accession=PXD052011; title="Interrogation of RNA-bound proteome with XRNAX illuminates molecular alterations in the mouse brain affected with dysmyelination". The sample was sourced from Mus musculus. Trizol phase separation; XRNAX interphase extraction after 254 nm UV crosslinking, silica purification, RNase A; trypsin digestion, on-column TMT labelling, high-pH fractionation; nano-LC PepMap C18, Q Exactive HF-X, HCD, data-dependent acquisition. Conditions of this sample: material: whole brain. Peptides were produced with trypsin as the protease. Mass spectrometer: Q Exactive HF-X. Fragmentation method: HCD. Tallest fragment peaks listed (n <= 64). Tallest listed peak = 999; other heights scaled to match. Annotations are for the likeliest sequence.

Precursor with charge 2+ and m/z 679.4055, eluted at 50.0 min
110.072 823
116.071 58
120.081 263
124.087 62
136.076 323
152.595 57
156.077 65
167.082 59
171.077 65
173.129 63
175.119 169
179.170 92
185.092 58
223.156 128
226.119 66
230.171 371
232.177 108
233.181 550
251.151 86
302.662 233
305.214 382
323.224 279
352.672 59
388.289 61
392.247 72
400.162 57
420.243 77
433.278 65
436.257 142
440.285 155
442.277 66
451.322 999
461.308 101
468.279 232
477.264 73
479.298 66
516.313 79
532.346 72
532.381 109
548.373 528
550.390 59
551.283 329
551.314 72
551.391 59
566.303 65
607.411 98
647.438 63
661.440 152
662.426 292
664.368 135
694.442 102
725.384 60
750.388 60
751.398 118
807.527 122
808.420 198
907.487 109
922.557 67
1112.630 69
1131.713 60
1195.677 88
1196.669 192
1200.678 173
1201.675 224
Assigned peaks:
305.214: whole tag
436.257: b1
451.322: y1
532.381: y2-18
550.390: y2
551.283: b2
607.411: y3
664.368: b3
694.442: y4
751.398: b4
807.527: y5
808.420: b5
907.487: b6
922.557: y6
Likeliest peptide: [TMTpro]-MDLSGVK[TMTpro], probability 99%
PTMs: a TMTpro tag on the N-terminus and a TMTpro tag on K7
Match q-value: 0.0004
Source protein: RNA-binding protein with serine-rich domain 1 (Rnps1, Q99M28)
Residues: 1-7
Taxon: Mus musculus
Precursor neutral mass: 1356.796 Da
Residues whose order the peaks leave open: none